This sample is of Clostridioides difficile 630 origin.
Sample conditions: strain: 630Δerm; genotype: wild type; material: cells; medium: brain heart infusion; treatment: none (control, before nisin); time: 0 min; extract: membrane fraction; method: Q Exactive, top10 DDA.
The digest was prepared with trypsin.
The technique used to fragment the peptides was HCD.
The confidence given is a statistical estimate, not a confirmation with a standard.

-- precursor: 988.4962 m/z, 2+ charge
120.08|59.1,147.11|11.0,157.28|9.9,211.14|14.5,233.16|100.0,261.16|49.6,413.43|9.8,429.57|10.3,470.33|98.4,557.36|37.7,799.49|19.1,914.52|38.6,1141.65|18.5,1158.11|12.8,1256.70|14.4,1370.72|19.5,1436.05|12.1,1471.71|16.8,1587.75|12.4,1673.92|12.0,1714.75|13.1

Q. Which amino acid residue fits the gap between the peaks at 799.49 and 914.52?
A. They sit 115.03 apart, and that matches aspartate (D) (residue mass 115.03).

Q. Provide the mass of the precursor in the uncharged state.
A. It comes to 1974.978 Da, via (m/z − 1.00728) × 2.

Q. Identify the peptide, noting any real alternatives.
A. FLEDTNDNLDELSPLIK 0.99

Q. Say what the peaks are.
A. a2 = 233.16; y4 = 470.33; F immonium = 120.08; b2 = 261.16; y8 = 914.52; y5 = 557.36; y12 = 1370.72; y7 = 799.49; y10 = 1141.65; internal PL = 211.14; y1 = 147.11

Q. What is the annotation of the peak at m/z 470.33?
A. The annotation at m/z 470.33 is y4, which stands for the last 4 residues (PLIK), charge 1+.

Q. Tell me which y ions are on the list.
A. y1, y4, y5, y7, y8, y10 and y12.

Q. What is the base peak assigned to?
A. The ion a2 gives the peak at m/z 233.16; it corresponds to the first 2 residues (FL), charge 1+, minus CO.